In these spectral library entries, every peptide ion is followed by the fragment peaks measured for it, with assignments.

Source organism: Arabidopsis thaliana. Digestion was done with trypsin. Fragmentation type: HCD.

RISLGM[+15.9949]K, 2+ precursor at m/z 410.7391
527.329;100 = b5,
129.102;87 = y1-H2O,
178.225;53,
582.371;49,
130.086;43 = y1-NH3,
378.740;39 = precursor-CH4SO^2,
147.112;37 = y1,
442.313;32 = a4,
628.381;28,
357.224;26 = b3,
610.366;25 = b6-CH4SO,
499.335;25 = a5,
272.882;16,
230.149;16 = y2-CH4SO,
470.308;16 = b4,
225.170;16,
611.359;15,
510.304;15 = b5-NH3,
370.232;15,
627.393;14,
369.735;13,
157.108;9,
600.378;9,
287.171;9 = y3-CH4SO,
175.118;9,
183.149;8,
212.139;8,
288.202;8,
112.086;8 = imm R-NH3,
242.196;7 = a2,
110.071;6,
340.198;6 = b3-NH3,
270.191;6 = b2,
253.164;6 = b2-NH3,
329.229;5 = a3,
339.213;5 = b3-H2O,
671.388;5,
482.307;5,
425.288;5,
593.341;5,
570.371;4,
361.224;4,
120.080;4,
453.280;4 = b4-NH3,
565.350;4,
270.887;4,
201.123;4,
213.123;4,
298.176;4,
251.067;4,
101.107;4 = imm K,
545.342;4,
294.146;4 = y2,
173.128;4,
158.092;4,
178.624;4,
674.366;3 = b6,
115.086;3,
141.066;3,
544.358;3,
509.317;3 = b5-H2O,
487.283;3,
247.111;3,
527.237;3
Match confidence: 0.99